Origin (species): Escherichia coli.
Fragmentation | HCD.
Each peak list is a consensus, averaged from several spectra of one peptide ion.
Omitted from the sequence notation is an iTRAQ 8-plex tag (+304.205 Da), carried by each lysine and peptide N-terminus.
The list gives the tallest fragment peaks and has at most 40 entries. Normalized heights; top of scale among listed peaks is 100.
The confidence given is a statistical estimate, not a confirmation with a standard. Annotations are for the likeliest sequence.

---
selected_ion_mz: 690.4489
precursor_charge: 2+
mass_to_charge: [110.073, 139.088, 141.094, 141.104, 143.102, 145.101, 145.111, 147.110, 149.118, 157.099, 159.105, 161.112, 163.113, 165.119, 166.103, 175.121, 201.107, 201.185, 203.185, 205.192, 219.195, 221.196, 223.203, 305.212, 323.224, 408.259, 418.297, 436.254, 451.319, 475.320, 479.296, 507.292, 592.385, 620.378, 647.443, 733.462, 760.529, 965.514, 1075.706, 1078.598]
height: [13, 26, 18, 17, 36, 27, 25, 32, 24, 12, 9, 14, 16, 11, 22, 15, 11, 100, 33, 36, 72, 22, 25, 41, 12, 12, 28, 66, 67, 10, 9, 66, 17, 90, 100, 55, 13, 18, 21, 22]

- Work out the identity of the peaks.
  {"305.212": "whole tag", "408.259": "a1", "436.254": "b1", "451.319": "y1", "479.296": "a2", "507.292": "b2", "592.385": "a3", "620.378": "b3", "647.443": "y3", "733.462": "b4", "760.529": "y4"}

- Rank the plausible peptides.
  MALIPVK
ID confidence: firm, 99%
Also possible: none close

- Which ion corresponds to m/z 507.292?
  The signal at m/z 507.292 is annotated b2: the first 2 residues (MA), charge 1+.

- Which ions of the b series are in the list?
  b1, b2, b3 and b4.

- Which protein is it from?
  Lipoyl synthase (lipA, P60716), residues 19 to 25.

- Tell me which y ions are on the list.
  y1, y3 and y4.